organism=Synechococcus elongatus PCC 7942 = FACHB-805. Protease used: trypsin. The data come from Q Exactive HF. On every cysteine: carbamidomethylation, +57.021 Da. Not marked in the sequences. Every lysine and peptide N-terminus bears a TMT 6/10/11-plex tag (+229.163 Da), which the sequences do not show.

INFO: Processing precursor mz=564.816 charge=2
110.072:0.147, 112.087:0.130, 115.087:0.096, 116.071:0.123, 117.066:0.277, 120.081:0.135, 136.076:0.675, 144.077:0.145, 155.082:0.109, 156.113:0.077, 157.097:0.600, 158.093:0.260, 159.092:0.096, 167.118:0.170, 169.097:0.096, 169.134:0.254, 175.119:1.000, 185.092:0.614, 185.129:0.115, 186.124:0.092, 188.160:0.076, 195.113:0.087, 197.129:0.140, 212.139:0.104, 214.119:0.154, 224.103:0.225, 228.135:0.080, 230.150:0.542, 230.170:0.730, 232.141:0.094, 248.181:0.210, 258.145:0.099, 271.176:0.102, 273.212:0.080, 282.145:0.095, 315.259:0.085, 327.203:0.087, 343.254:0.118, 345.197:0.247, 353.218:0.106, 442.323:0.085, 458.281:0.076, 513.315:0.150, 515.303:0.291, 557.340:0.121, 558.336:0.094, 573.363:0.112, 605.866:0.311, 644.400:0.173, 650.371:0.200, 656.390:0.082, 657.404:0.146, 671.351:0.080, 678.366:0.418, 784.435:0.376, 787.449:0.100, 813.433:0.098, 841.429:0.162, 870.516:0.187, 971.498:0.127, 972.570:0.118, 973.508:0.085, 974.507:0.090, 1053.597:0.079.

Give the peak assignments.
m/z 175.119: y1
m/z 671.351: y5
m/z 784.435: y6
m/z 345.197: b1
m/z 458.281: b2
m/z 515.303: b3
m/z 678.366: b4
m/z 841.429: b5
m/z 158.093: y1-NH3
m/z 271.176: y2-NH3
m/z 650.371: a4
m/z 813.433: a5
m/z 112.087: imm R-NH3
m/z 136.076: imm Y
m/z 230.170: cleaved tag

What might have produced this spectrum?
DIGYYLR [0.99]
Apparently also in the isolation window: IVMAPLTR, charge 2, m/z 565.35; its peaks: b2 442.323, y5 557.340, b3 573.363, b4 644.400, y7 787.449